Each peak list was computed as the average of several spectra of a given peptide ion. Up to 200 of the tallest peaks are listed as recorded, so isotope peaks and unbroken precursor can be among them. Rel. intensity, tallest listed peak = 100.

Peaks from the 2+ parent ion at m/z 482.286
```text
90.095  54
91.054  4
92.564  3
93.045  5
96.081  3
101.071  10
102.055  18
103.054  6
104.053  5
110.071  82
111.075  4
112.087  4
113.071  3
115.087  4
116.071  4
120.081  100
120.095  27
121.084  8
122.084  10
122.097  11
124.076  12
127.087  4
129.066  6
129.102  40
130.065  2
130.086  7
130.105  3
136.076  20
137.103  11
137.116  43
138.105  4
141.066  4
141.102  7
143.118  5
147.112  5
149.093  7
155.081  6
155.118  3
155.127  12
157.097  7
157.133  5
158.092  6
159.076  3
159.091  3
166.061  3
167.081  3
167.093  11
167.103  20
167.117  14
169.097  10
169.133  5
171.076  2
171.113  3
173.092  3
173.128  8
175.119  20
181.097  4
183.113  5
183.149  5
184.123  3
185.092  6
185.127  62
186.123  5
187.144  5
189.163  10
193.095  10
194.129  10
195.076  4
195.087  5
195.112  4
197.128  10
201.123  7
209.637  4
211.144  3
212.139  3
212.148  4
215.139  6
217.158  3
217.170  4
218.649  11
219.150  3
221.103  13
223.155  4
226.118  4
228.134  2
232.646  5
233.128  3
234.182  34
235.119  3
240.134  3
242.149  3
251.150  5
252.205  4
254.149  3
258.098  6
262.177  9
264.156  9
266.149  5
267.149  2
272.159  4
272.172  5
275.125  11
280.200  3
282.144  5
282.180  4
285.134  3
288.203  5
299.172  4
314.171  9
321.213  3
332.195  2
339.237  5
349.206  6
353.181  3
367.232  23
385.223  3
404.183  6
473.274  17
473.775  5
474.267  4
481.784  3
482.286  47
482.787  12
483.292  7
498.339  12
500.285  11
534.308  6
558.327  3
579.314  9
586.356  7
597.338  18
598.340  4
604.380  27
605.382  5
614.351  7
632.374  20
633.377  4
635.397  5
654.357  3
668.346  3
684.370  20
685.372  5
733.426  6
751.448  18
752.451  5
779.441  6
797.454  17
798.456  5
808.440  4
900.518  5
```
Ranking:
1. R[Label:13C(6)15N(4)]LSPPAFR[Label:13C(6)15N(4)], probability 99%
PTMs: a heavy SILAC label on R1 and a heavy SILAC label on R8
Chemical formula: C31[13C]12H70N6[15N]8O10
Calculated monoisotopic mass: 962.5565 Da
Intensity explained: 33%
From protein: Phosphate acetyltransferase (pta, P0A9M8)
Protein positions: 386-393
Stretches of unproven order: P5-A6
Annotated peaks: {"120.081": "immonium F", "185.127": "y1", "482.286": "p^2", "604.380": "a6", "367.232": "b3", "632.374": "b6", "684.370": "y6", "597.338": "y5", "751.448": "a7", "797.454": "y7", "167.117": "y1-H2O", "482.787": "p^2 iso1", "500.285": "y4", "121.084": "immonium F iso1", "483.292": "p^2 iso2", "779.441": "b7", "282.144": "internal-SPP", "605.382": "a6 iso1", "752.451": "a7 iso1", "685.372": "y6 iso1", "266.149": "internal-PPA", "232.646": "b4^2", "798.456": "y7 iso1", "339.237": "a3", "633.377": "b6 iso1", "299.172": "y5^2", "252.205": "a2", "598.340": "y5 iso1", "385.223": "y3-H2O", "280.200": "b2", "353.181": "internal-SPPA", "332.195": "y2"}

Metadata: Species of origin: Escherichia coli. Fragmentation: HCD.